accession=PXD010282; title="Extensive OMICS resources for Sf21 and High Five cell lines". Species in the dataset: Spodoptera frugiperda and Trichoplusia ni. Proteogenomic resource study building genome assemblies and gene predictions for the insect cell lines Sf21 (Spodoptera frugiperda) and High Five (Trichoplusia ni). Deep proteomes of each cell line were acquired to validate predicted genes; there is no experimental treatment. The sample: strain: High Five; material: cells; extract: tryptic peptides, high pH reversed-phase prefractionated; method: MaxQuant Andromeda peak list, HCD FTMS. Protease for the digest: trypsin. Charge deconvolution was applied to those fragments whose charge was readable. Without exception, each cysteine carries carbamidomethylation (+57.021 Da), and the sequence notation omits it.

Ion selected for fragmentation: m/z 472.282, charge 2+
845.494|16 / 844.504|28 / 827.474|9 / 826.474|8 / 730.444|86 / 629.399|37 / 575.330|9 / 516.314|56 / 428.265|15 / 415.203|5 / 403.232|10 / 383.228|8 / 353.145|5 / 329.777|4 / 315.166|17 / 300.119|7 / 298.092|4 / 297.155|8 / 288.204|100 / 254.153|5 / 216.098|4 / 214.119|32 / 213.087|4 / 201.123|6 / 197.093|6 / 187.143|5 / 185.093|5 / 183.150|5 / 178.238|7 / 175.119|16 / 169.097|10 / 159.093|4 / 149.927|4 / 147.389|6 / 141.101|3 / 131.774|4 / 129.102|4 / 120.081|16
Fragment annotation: 175.119: y(1) +R, 288.204: y(2) +L, 403.232: y(3) +D, 516.314: y(4) +L, 629.399: y(5) +L, 730.444: y(6) +T, 214.119: b(2) +VN, 315.166: b(3) +T, 826.474: y(7)-H2O, 827.474: y(7)-NH3, 197.093: b(2)-NH3, 297.155: b(3)-H2O, 216.098: internal NT
Hits:
* VNTLLDLR: 75%
* VNTILDLR: 25%
These differ only by I and L, which have the same mass.
Neutral mass: 942.549 Da